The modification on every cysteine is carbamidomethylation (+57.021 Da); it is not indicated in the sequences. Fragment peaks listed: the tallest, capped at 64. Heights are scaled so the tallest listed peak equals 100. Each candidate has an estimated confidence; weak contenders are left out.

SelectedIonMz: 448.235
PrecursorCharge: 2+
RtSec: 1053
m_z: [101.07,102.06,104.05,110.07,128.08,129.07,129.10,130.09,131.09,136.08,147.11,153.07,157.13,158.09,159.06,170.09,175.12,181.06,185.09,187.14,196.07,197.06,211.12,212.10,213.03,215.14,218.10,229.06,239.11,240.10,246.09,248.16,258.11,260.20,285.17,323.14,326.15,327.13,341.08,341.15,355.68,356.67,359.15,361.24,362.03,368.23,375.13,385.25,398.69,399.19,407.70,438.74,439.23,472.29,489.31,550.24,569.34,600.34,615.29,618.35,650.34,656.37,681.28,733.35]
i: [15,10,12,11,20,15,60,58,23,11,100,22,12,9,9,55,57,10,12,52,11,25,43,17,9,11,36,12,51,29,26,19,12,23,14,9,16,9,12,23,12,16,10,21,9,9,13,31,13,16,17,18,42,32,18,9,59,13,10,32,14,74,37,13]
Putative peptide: [Gln->pyro-Glu]-QQSPSPIR (prob. 99%)
Mods: cyclisation to pyroglutamate on the N-terminus
Formula: C38H62N12O13
Calculated mass: 894.4559 Da
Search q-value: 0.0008
Taxon: Homo sapiens
Measured neutral mass: 894.455 Da
Matched peaks:
| m/z | ion |
|---|---|
| 101.07 | Q immonium |
| 158.09 | y1-NH3 |
| 175.12 | y1 |
| 212.10 | a2 |
| 240.10 | b2 |
| 285.17 | y5^2 |
| 327.13 | b3 |
| 368.23 | y3-NH3 |
| 385.25 | y3 |
| 439.23 | precursor-H2O^2 |
| 472.29 | y4 |
| 569.34 | y5 |
| 656.37 | y6 |

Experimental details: The biological source of the sample is Homo sapiens. Sample details: run type: pooled QC; method: Q Exactive HF-X, label-free data-dependent acquisition, unfractionated. Digest: trypsin. Frag. method: HCD.